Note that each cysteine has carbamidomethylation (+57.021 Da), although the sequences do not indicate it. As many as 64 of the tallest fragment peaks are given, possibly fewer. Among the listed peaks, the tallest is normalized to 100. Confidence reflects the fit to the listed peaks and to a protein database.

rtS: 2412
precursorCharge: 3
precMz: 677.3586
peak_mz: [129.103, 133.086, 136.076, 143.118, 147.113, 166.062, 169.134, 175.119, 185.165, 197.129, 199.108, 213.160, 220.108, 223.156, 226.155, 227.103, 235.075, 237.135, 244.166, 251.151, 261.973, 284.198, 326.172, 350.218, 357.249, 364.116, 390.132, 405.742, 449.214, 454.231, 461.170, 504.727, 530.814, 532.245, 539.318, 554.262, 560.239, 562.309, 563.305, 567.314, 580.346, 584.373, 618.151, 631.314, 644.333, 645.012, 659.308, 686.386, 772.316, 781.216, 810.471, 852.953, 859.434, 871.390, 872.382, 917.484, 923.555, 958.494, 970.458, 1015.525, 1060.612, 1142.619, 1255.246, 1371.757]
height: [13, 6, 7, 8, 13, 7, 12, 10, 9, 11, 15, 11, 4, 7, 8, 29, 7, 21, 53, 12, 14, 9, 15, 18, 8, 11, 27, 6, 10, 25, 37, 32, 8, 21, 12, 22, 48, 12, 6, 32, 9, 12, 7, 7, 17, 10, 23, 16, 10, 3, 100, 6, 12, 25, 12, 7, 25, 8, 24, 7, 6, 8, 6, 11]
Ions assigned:
810.471 → y7
244.166 → y2
560.239 → b5
461.170 → int(PEM[Dioxidation]A)
567.314 → int(PEVQL)
227.103 → int(PE)
390.132 → int(PEM[Dioxidation])
871.390 → b8
923.555 → y8
454.231 → int(PEVQ)
970.458 → b9
659.308 → b6
554.262 → b10^2+
237.135 → int(VH)
532.245 → a5
350.218 → int(VHL)
644.333 → y17^3+
686.386 → y12^2+
326.172 → b3
199.108 → int(PE-CO)
147.113 → y1
129.103 → y1-H2O
251.151 → int(HL)
169.134 → a2
584.373 → y5
364.116 → int(EM[Dioxidation]A)
197.129 → b2
1371.757 → y12
449.214 → int(PDVH)
580.346 → y10^2+
226.155 → y2-H2O
530.814 → y9^2+
357.249 → y3
235.075 → int(M[Dioxidation]A)
631.314 → a6
917.484 → y16^2+
223.156 → int(HL-CO)
405.742 → y7^2+
852.953 → y15^2+
1060.612 → y9
Peptide call: VPEM[Dioxidation]AVPDVHLPEVQLPK [probable]
Modifications: dioxidation on M4; Precursor error: -0.7 ppm; Share of listed intensity explained: 77%; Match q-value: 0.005; Source protein: Periaxin (PRX, Q9BXM0); Species: Homo sapiens; Observed mass: 2029.054 Da

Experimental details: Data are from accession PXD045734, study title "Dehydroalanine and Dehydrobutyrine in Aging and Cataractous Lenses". The specimen is from Homo sapiens. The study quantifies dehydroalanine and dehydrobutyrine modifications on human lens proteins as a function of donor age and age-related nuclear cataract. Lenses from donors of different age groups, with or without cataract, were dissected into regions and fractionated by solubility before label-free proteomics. Experimental condition: material: lens fiber cells; extract: urea-insoluble fraction. Enzyme: trypsin. The peptide ions were fragmented by HCD; the mass spectrometer was Q Exactive.